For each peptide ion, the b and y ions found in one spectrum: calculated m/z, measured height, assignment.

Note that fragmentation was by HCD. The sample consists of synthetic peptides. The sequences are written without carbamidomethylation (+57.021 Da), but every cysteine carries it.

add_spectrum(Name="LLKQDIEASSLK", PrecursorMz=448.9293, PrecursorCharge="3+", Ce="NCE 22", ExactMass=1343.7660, peaks={147.113: (50, "y1"), 227.175: (150, "b2"), 253.153: (40, "y5(2+)"), 260.197: (40, "y2"), 299.682: (180, "b5(2+)"), 317.674: (40, "y6(2+)"), 347.229: (80, "y3"), 355.270: (10, "b3"), 356.224: (150, "b6(2+)"), 374.216: (40, "y7(2+)"), 420.745: (200, "b7(2+)"), 434.261: (240, "y4"), 456.263: (50, "b8(2+)"), 483.329: (20, "b4"), 505.298: (689, "y5"), 559.806: (999, "y10(2+)"), 598.356: (569, "b5"), 616.348: (729, "y11(2+)"), 634.341: (989, "y6"), 711.440: (140, "b6"), 747.425: (40, "y7"), 840.483: (30, "b7"), 862.452: (30, "y8"), 990.510: (50, "y9")})

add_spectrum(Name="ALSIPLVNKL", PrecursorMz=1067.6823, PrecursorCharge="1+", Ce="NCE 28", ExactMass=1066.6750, peaks={185.128: (20, "b2"), 260.197: (20, "y2"), 272.160: (80, "b3"), 374.240: (100, "y3"), 385.245: (40, "b4"), 473.308: (100, "y4"), 482.297: (30, "b5"), 595.381: (40, "b6"), 683.445: (999, "y6"), 694.450: (30, "b7"), 796.529: (60, "y7"), 808.493: (20, "b8"), 883.561: (60, "y8"), 936.588: (30, "b9")})

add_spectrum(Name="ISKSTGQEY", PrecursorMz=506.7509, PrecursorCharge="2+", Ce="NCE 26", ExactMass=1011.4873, peaks={182.081: (629, "y1"), 201.123: (220, "b2"), 311.124: (160, "y2"), 329.218: (40, "b3"), 351.693: (70, "b7(2+)"), 416.214: (290, "b8(2+)"), 439.182: (30, "y3"), 496.204: (40, "y4"), 517.298: (50, "b5"), 574.320: (20, "b6"), 597.251: (40, "y5"), 684.284: (40, "y6"), 702.378: (390, "b7"), 812.378: (470, "y7"), 831.421: (589, "b8"), 899.411: (999, "y8")})

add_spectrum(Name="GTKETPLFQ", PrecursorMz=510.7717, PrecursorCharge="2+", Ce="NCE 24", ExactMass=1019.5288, peaks={147.076: (999, "y1"), 159.076: (40, "b2"), 287.171: (30, "b3"), 294.145: (669, "y2"), 364.203: (40, "b7(2+)"), 416.214: (40, "b4"), 437.737: (110, "b8(2+)"), 504.282: (529, "y4"), 517.262: (420, "b5"), 605.329: (50, "y5"), 727.398: (749, "b7"), 862.467: (60, "y7"), 874.467: (919, "b8")})

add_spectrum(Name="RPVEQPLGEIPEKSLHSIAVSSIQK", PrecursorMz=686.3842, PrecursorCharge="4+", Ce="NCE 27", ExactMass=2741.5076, peaks={147.113: (100, "y1"), 275.171: (67, "y2"), 305.669: (133, "b5(2+)"), 354.195: (233, "b6(2+)"), 439.248: (100, "b8(2+)"), 482.272: (67, "b4"), 503.769: (333, "b9(2+)"), 541.974: (200, "y15(3+)"), 560.311: (100, "b10(2+)"), 562.320: (100, "y5"), 579.668: (67, "y16(3+)"), 604.332: (100, "b16(3+)"), 610.331: (533, "b5"), 622.683: (33, "y17(3+)"), 633.343: (100, "b17(3+)"), 641.690: (33, "y18(3+)"), 661.388: (133, "y6"), 694.716: (100, "b19(3+)"), 699.409: (67, "y13(2+)"), 711.735: (33, "y20(3+)"), 732.425: (300, "y7"), 756.750: (33, "b21(3+)"), 812.457: (999, "y15(2+)"), 820.468: (100, "b7"), 845.509: (67, "y8"), 868.999: (100, "y16(2+)"), 877.489: (100, "b8"), 932.541: (100, "y9"), 933.520: (67, "y17(2+)"), 962.031: (400, "y18(2+)"), 1006.532: (433, "b9"), 1067.099: (33, "y20(2+)"), 1119.616: (166, "b10")})

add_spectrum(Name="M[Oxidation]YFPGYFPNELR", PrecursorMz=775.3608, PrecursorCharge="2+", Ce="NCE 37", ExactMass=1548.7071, peaks={175.119: (130, "y1"), 288.203: (190, "y2"), 311.106: (519, "b2"), 417.246: (30, "y3"), 458.174: (360, "b3"), 531.289: (20, "y4"), 546.777: (30, "y9(2+)"), 628.341: (300, "y5"), 775.410: (190, "y6"), 938.473: (70, "y7"), 995.495: (170, "y8"), 1092.547: (999, "y9"), 1239.616: (100, "y10"), 1402.679: (10, "y11")})

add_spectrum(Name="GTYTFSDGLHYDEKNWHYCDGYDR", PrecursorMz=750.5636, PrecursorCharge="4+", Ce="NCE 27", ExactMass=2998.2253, peaks={159.076: (156, "b2"), 175.119: (140, "y1"), 322.140: (31, "b3"), 423.187: (94, "b4"), 510.231: (156, "y4"), 543.209: (78, "y8(2+)"), 625.258: (47, "y5"), 636.249: (47, "y9(2+)"), 657.288: (31, "b6"), 686.611: (140, "y15(3+)"), 693.270: (47, "y10(2+)"), 724.306: (16, "y16(3+)"), 743.313: (219, "y17(3+)"), 757.318: (47, "y11(2+)"), 781.656: (125, "y18(3+)"), 785.288: (109, "y6"), 810.666: (609, "y19(3+)"), 821.839: (109, "y12(2+)"), 859.689: (999, "y20(3+)"), 879.352: (109, "y13(2+)"), 893.372: (921, "y21(3+)"), 942.378: (125, "b23(3+)"), 947.726: (406, "y22(3+)"), 960.884: (187, "y14(2+)"), 1029.413: (125, "y15(2+)"), 1085.411: (78, "y8"), 1085.955: (16, "y16(2+)"), 1114.466: (47, "y17(2+)"), 1171.980: (16, "y18(2+)"), 1215.496: (47, "y19(2+)")})